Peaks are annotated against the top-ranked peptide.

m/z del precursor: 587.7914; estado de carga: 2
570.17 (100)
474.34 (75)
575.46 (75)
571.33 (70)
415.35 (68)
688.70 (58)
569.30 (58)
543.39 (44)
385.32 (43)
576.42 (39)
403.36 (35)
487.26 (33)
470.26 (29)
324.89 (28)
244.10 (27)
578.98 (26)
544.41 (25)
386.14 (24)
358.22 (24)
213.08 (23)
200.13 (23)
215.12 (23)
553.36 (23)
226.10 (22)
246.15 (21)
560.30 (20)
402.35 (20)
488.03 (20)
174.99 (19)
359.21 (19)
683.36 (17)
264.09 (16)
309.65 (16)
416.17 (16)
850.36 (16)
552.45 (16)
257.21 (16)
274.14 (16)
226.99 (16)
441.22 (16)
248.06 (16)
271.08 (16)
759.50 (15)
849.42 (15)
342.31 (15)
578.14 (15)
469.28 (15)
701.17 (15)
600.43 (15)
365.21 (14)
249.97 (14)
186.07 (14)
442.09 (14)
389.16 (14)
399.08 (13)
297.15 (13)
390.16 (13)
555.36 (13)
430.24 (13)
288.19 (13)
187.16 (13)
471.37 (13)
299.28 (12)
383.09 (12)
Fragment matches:
y_3	403.36
y_4	474.34
y_5	575.46
y_6	688.70
y_7	759.50
b_5	487.26
b_6	600.43
y_3-18	385.32
b_5-18	469.28
b_5-17	470.26
b_7-18	683.36
a_3	274.14
prec-18^2	578.98
b_5-17+i	471.37
Proposed peptides:
  GDENALTAQQK - confident
Precursor mass error: +4.8 ppm; Bond coverage: 5 of 10; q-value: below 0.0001; Organism: Escherichia coli; Observed mass: 1173.568 Da

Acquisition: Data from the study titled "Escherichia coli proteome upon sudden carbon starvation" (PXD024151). The sample is from Escherichia coli. The sample: material: cells. The peptides result from digestion with trypsin. The instrument in this experiment was LTQ Orbitrap Elite; ions were fragmented by CID. The fragment scans are low resolution (about ±0.5 m/z).